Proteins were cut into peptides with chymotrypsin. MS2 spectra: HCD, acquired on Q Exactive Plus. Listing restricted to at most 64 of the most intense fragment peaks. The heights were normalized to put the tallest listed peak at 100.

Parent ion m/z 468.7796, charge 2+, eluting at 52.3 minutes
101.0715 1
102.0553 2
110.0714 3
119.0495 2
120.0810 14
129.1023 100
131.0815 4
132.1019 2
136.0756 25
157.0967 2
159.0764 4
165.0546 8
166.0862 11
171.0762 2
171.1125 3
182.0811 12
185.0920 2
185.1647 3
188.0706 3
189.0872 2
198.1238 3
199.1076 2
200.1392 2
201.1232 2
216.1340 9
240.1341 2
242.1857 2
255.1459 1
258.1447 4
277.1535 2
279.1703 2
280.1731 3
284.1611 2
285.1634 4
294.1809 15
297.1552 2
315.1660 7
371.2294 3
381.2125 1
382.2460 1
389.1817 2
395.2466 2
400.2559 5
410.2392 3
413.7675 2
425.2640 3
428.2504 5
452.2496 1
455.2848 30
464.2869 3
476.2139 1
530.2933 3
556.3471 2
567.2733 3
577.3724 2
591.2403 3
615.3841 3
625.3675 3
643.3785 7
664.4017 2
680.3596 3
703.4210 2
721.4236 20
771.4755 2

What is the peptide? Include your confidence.
1. SKGSLGIKF - high

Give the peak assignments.
immonium F at 120.0810 | y(1) at 166.0862 | b(2)-H2O at 198.1238 | b(2)-NH3 at 199.1076 | b(2) at 216.1340 | int GSL-H2O at 240.1341 | b(3)-H2O at 255.1459 | int GSL at 258.1447 | y(2)-NH3 at 277.1535 | y(2) at 294.1809 | int GSLG at 315.1660 | int SLGI at 371.2294 | y(8)^2 at 425.2640 | y(4) at 464.2869 | b(6) at 530.2933 | y(5) at 577.3724 | a(7) at 615.3841 | b(7)-H2O at 625.3675 | b(7) at 643.3785 | y(6) at 664.4017 | y(7)-H2O at 703.4210 | y(7) at 721.4236 | b(8) at 771.4755

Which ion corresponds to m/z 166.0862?
m/z 166.0862 is labelled y(1), which refers to the last residue (F), charge 1+.

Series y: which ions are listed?
y1, y2, y4, y5, y6, y7 and y8.